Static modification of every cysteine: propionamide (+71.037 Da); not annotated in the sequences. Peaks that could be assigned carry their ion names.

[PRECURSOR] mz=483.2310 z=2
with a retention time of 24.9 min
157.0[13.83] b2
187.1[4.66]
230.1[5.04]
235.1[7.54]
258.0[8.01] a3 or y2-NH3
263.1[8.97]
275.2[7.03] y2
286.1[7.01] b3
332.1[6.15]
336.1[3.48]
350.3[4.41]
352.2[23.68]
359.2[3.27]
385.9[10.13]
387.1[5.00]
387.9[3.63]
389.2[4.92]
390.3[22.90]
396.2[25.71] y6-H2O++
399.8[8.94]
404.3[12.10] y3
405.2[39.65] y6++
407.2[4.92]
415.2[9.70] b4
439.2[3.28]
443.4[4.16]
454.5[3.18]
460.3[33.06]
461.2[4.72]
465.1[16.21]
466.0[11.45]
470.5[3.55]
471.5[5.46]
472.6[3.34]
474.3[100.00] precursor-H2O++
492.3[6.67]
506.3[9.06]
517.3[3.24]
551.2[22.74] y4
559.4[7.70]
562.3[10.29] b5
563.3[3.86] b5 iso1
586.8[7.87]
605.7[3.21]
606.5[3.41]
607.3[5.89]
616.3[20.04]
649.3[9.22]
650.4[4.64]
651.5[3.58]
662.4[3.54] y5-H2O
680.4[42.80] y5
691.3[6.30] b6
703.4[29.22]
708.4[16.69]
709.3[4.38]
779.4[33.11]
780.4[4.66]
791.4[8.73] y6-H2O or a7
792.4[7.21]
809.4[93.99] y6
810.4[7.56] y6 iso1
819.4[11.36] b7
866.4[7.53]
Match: GVEEFEQK
Assignment confidence: 0.99
PTMs: none; Formula: C42H64N10O16; Intensity explained: 52%; Cleavages seen: 6 of 7; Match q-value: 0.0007; Precursor neutral mass: 964.447 Da

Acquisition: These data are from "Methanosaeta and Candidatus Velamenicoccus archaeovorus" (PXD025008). Differential ultracentrifugation (10 000 S and 100 S), protein extraction, SDS-PAGE with 10 slices per lane, in-gel trypsin digestion, C18 ZipTip cleanup, Easy-nLC II nano-HPLC with LTQ Orbitrap Velos MS/MS. Conditions of this sample: run type: fraction series; organism: Methanosaeta and Candidatus Velamenicoccus archaeovorus (enrichment culture); material: cells; medium: methanogenic medium with limonene as carbon source; fraction: gel slice 10. The proteins underwent trypsin digestion. The instrument was LTQ Orbitrap Velos, and the fragmentation method was CID. Low-resolution MS/MS; allow 0.5 m/z on fragment masses.